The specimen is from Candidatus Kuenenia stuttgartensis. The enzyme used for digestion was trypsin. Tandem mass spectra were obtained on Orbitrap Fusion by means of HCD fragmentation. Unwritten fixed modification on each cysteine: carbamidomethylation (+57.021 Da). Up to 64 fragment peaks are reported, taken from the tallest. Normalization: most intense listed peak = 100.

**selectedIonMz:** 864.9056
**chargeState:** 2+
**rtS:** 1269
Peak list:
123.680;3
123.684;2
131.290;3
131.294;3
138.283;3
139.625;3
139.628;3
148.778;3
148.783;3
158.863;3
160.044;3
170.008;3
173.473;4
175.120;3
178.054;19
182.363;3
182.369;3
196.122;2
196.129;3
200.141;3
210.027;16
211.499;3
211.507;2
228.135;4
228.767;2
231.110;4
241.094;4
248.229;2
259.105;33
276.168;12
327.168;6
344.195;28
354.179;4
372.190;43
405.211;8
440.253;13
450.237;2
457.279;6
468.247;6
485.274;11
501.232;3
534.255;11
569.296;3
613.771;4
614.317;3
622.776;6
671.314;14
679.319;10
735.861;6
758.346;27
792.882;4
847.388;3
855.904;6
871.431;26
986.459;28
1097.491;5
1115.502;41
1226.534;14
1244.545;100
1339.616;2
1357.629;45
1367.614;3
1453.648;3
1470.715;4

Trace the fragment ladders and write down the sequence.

At charge 2+, a precursor m/z of 864.9056 gives a neutral mass of 1727.797 Da.

Reading the y ions from the C-terminus, with water plus a proton (19.018) as the start:
y1 175.120: +156.102 = R
y2 276.168: +101.048 = T
y3 405.211: +129.043 = E
y4 534.255: +129.044 = E
y5 671.314: +137.059 = H
y6 758.346: +87.032 = S
y7 871.431: +113.085 = L/I
y8 986.459: +115.028 = D
y9 1115.502: +129.043 = E
y10 1244.545: +129.043 = E
y11 1357.629: +113.084 = L/I
y12 1470.715: +113.086 = L/I
Last y ion to whole peptide (MH+): 258.09 = perhaps E + E

b series, read from the N-terminus, starting from a proton (1.007):
b? 259.105: +258.098 = perhaps E + E
b? 372.190: +113.085 = L/I
b? 485.274: +113.084 = L/I
b? 614.317: +129.043 = E
b? 1453.648: +839.331 = a gap (residues unknown)
Step from the last b ion to MH+ less water: 257.15 = a gap that could be E + K, or R + T

The steps fix <gap 258.098>LLEEDLSHEETR, where a mass stands for residues that they leave open. Leu and Ile weigh the same, so both are written L.

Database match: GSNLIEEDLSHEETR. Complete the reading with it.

258.098 Da is GSN, whose residues add up to 258.096.
Peptide mass: 1727.796 Da (calculated).

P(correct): 99%
Peak labels:
y1 +R	175.120
y2 +T	276.168
y3 +E	405.211
y4 +E	534.255
y5 +H	671.314
y6 +S	758.346
y7 +L	871.431
y8 +D	986.459
y9 +E	1115.502
y10 +E	1244.545
y10^2	622.776
y11 +I	1357.629
y11^2	679.319
y12 +L	1470.715
y12^2	735.861
y13^2 +N	792.882
b3 +GSN	259.105
b4 +L	372.190
b5 +I	485.274
b6 +E	614.317
b13	1453.648
y9-H2O	1097.491
y10-H2O	1226.534
y10-H2O^2	613.771
y11-H2O	1339.616
b3-H2O	241.094
b4-H2O	354.179
b5-NH3	468.247
a3	231.110
a4	344.195
a5	457.279
parent-H2O^2	855.904
internal NL-CO	200.141
internal NL	228.135